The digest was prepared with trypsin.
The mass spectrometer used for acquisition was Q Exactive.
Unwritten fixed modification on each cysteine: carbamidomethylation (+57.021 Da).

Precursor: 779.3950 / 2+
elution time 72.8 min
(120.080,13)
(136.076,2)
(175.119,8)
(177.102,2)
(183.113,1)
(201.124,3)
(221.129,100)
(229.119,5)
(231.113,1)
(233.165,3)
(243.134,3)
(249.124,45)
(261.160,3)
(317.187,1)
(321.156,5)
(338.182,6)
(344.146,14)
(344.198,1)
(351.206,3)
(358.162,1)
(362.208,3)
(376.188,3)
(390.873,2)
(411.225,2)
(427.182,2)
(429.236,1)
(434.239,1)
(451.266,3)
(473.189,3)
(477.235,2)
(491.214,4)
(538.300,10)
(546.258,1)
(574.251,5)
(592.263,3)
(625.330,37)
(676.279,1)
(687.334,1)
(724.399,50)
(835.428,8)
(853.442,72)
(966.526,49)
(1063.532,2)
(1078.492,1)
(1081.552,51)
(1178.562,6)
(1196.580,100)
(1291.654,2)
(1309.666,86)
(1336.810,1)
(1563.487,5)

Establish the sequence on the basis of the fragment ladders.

From precursor m/z 779.3950 and charge 2+, the neutral mass comes to 1556.775 Da.

y ions, from the C-terminus, starting at water plus a proton (19.018):
y1 175.119: +156.101 = R
y2 338.182: +163.063 = Y
y3 451.266: +113.084 = L/I
y4 538.300: +87.034 = S
y5 625.330: +87.030 = S
y6 724.399: +99.069 = V
y7 853.442: +129.043 = E
y8 966.526: +113.084 = L/I
y9 1081.552: +115.026 = D
y10 1196.580: +115.028 = D
y11 1309.666: +113.086 = L/I
Mass difference, last y ion to MH+: 248.12 = a gap consistent with F + T

Take a proton (1.007) as the start and read the b series from the N-terminus:
b2 249.124: +248.117 = a gap consistent with F + T
b3 362.208: +113.084 = L/I
b4 477.235: +115.027 = D
b5 592.263: +115.028 = D

Reading, N- to C-terminus: <gap 248.117>LDDLEVSSLYR (unresolved stretches are given as masses). I and L are not distinguished.

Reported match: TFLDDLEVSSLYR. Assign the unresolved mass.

- TF: calculated 248.116, observed 248.117
Calculated mass 1556.772 Da; observed 1556.775 Da.

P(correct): 0.99
Marked peaks: imm F at 120.080; imm Y at 136.076; y1 at 175.119; SL-H2O internal at 183.113; SL internal at 201.124; a2 at 221.129; LD internal at 229.119; b2-H2O at 231.113; FL-CO internal at 233.165; LE internal at 243.134; b2 at 249.124; FL internal at 261.160; y2-NH3 at 321.156; y2 at 338.182; LDD internal at 344.146; b3-H2O at 344.198; DLE internal at 358.162; b3 at 362.208; FLD internal at 376.188; LEVS internal at 429.236; y3-NH3 at 434.239; y3 at 451.266; DDLE internal at 473.189; b4 at 477.235; FLDD internal at 491.214; y4 at 538.300; b5-H2O at 574.251; b5 at 592.263; y5 at 625.330; b6-H2O at 687.334; y6 at 724.399; y7-H2O at 835.428; y7 at 853.442; y8 at 966.526; y9-H2O at 1063.532; y9 at 1081.552; y10-H2O at 1178.562; y10 at 1196.580; y11-H2O at 1291.654; y11 at 1309.666